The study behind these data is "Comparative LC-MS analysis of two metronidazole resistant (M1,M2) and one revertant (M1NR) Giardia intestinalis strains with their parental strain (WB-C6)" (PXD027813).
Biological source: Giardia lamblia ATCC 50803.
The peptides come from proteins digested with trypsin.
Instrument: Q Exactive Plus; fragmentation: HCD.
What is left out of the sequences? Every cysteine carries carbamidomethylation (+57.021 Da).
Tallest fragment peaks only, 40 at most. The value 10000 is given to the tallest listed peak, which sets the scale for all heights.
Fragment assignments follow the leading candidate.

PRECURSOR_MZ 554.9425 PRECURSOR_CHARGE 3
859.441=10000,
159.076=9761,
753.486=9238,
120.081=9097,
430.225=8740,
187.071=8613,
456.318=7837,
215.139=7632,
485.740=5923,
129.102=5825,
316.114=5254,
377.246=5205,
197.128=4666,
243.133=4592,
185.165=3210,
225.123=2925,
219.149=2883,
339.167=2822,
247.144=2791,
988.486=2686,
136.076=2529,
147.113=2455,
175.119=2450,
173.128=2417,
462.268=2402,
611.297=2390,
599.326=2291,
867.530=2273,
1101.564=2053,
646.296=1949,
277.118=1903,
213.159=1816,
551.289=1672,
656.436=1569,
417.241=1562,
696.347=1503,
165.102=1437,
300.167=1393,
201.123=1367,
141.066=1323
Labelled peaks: Imm-F at 120.081, Imm-Y at 136.076, a2 at 159.076, y1 at 175.119, internal-VI-CO at 185.165, b2 at 187.071, internal-VI at 213.159, internal-IE-CO at 215.139, internal-FV-CO at 219.149, internal-IE-H2O at 225.123, internal-IE at 243.133, internal-FV at 247.144, internal-EF at 277.118, y5(2+) at 300.167, b3 at 316.114, y7(2+) at 430.225, y4 at 462.268, y8-H2O(2+) at 485.740, y9(2+) at 551.289, y5 at 599.326, y7 at 859.441, y8 at 988.486, y9 at 1101.564
Leading candidate: DAEFVIEPYHTSVR
Assignment confidence: 99%
Molecular formula: C75H111N19O24
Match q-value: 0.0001
Protein match: Uncharacterized protein (GL50803_0013467, A8B731)
Species: Giardia intestinalis
Order not fixed by the main ion series: D1-A2, F4-V5, P8-Y9, T11-V13